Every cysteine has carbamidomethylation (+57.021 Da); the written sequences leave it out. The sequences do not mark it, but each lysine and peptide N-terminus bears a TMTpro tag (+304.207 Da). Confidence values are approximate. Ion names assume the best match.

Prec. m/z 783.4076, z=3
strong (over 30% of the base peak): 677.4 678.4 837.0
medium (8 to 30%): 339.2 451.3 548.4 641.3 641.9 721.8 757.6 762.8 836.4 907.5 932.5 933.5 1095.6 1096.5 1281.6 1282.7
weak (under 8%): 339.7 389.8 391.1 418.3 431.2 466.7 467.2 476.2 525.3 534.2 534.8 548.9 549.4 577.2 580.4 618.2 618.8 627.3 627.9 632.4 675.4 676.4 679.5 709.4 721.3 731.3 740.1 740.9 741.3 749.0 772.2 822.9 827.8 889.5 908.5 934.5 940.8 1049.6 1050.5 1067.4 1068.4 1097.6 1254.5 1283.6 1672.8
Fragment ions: y3++ at 339.2, y4++ at 389.8, b1 at 418.3, y1 at 451.3, b7++ at 466.7, a3 or b8++ at 548.4, y2 at 580.4, y7++ at 627.3, b9-H2O++ at 632.4, b9++ at 641.3, b4 at 675.4, y3 at 677.4, y3 iso1 at 678.4, b10++ at 721.8, b12++ at 836.4, y5-H2O at 889.5, y5 at 907.5, y5 iso1 at 908.5, b7 at 932.5, b7 iso1 at 933.5, y6 at 1067.4, b8 at 1095.6, b9 at 1281.6
Ranking: {"LTGVDAAYWCETPEK": 0.99}
Calculated monoisotopic mass: 2347.2015 Da
Error: -0.2 ppm
Backbone bonds with an ion: 10 of 14
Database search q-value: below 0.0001
Source protein: DUF5926 domain-containing protein (KY5_3971, A0A291QBA8)
Location: 208-222
Organism: Streptomyces formicae
Measured neutral mass: 2347.201 Da

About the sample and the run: Material from Streptomyces formicae was analysed. Sample details: material: whole-cell biomass; medium: SFM agar; time: 5 days growth. Digestion: trypsin. The spectra come from Orbitrap Eclipse, and fragmentation was by CID. Fragments were measured at unit resolution, so match them within 0.5 m/z.